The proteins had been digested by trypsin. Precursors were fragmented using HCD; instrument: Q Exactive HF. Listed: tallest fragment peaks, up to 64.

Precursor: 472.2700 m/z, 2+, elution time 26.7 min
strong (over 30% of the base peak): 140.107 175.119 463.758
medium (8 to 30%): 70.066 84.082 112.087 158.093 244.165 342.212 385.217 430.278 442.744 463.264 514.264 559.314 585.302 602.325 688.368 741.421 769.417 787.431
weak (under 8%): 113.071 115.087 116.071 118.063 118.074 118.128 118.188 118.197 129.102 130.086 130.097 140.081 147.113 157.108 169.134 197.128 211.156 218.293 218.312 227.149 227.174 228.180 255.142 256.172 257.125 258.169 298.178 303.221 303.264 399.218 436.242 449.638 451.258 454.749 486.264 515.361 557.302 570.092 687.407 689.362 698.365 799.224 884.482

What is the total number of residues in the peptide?
It contains 7 residues.

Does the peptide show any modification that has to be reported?
Reportable modification: yes; propionylation on K6.

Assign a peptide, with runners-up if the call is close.
1. RVEEAK[Propionyl]R (probable)

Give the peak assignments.
y(1) = 175.119 | y(3) = 430.278 | y(4) = 559.314 | y(5) = 688.368 | y(6) = 787.431 | b(2) = 256.172 | b(3) = 385.217 | b(4) = 514.264 | b(5) = 585.302 | b(6) = 769.417 | y(1)-H2O = 157.108 | y(1)-NH3 = 158.093 | y(2)-NH3 = 342.212 | a(2) = 228.180 | a(4) = 486.264 | a(5) = 557.302 | a(6) = 741.421 | prec-H2O²⁺ = 463.264 | prec-NH3²⁺ = 463.758 | imm. R-NH3 = 112.087

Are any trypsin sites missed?
1 (after R1).

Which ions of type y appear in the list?
y1, y3, y4, y5 and y6.

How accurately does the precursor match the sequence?
The mass error is +0.8 ppm, as the calculated m/z is 472.2696.